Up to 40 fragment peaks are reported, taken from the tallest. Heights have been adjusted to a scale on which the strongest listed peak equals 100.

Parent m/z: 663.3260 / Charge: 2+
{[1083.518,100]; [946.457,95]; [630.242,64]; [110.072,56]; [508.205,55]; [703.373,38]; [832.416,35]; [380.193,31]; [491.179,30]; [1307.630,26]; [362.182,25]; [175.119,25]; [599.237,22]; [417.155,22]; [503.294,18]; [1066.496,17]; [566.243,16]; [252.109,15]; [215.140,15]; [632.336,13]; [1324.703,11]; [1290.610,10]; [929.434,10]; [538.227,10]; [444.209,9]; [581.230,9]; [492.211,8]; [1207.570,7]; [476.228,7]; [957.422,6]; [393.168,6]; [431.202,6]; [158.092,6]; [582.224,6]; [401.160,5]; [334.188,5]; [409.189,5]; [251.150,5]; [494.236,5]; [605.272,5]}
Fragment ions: y1 +R at 175.119 | y4 +SQL at 503.294 | y5 +E at 632.336 | y6 +A at 703.373 | y7 +E at 832.416 | y8 +N at 946.457 | y9 +H at 1083.518 | b3 +EIH at 380.193 | b4 +N at 494.236 | y1-NH3 at 158.092 | y8-NH3 at 929.434 | y9-NH3 at 1066.496 | b3-H2O at 362.182 | b4-H2O at 476.228 | b5-H2O at 605.272 | a2 at 215.140 | IH internal at 251.150 | HN internal at 252.109 | imm H at 110.072
Proposed sequence: EIHNEAESQLR (firm, 99%)
Modified residues: none; Formula: C54H88N18O21; Monoisotopic mass: 1324.6371 Da; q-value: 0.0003; Observed mass: 1324.637 Da; Stretches of unproven order: E1-I2, S8-L10

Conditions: Species listed for the study: Chlamydomonas reinhardtii and Saccharomyces cerevisiae. Experimental condition: material: cell lysate; medium: full medium with 2% glucose; extract: GFP-Trap co-immunoprecipitation, on-bead tryptic digest. Digested with trypsin. Acquisition instrument: Q Exactive HF. These are deconvoluted peaks, so an ion of higher charge, the precursor included, can appear at its 1+ m/z.